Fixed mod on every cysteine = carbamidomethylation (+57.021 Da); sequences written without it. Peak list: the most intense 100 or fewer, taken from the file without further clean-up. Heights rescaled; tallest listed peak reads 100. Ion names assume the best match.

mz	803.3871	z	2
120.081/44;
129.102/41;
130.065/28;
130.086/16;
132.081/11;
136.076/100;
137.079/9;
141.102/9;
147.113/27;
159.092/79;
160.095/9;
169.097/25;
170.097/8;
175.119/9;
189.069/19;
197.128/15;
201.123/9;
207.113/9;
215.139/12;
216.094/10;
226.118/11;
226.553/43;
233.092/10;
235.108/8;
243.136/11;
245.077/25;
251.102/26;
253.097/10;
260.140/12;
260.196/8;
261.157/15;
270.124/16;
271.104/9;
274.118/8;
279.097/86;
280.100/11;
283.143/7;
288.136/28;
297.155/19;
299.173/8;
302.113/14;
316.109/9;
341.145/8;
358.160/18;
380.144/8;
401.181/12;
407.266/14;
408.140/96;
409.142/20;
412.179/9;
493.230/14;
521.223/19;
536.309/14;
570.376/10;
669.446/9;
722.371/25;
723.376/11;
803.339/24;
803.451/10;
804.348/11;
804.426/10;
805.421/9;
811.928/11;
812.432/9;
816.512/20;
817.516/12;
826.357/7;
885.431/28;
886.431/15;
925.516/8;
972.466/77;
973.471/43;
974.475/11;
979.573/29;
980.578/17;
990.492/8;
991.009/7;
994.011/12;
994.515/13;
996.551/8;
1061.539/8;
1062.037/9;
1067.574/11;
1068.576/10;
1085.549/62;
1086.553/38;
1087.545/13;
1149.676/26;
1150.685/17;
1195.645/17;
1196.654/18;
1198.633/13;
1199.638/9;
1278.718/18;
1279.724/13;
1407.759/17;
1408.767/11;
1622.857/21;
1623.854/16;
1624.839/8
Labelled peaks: y1 147.113, y2 260.196, y3 407.266, y4 536.309, y6 722.371, y7 885.431, y8 972.466, y9 1085.549, y10 1198.633, b2 279.097, b3 408.140, b4 521.223, y1-H2O 129.102, y1-NH3 130.086, a2 251.102, a3 380.144, a4 493.230, int. DEI 358.160, imm F 120.081, imm Y 136.076, imm Y M+1 137.079, b2 M+1 280.100, b3 M+1 409.142, y6 M+1 723.376, y7 M+1 886.431, y8 M+1 973.471, y8 M+2 974.475, y9 M+1 1086.553, y10 M+1 1199.638
Possible sequences:
  YDEIISYGEEFLK 99%
PTMs: none
Formula: C75H108N14O25
Calculated mass: 1604.7610 Da
Intensity explained: 47%
Backbone bonds with an ion: 10 of 12
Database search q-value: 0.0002
Likely co-fragmented peptide: WTVDWVSQEEGLYFVRPAVK/3 at m/z 803.75, with b2 288.136, y5 570.376, y7 816.512, y8 979.573, y10 1149.676, y11 1278.718, y12 1407.759, y14 1622.857

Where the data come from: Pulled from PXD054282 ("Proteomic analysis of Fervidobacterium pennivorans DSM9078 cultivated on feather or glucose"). The sample material stems from Fervidobacterium pennivorans DSM 9078. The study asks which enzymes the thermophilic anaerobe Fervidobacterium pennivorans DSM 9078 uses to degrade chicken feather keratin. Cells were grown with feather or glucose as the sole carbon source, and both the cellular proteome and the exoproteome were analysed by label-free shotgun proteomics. The proteins underwent trypsin digestion. Data acquired on Orbitrap Exploris 480.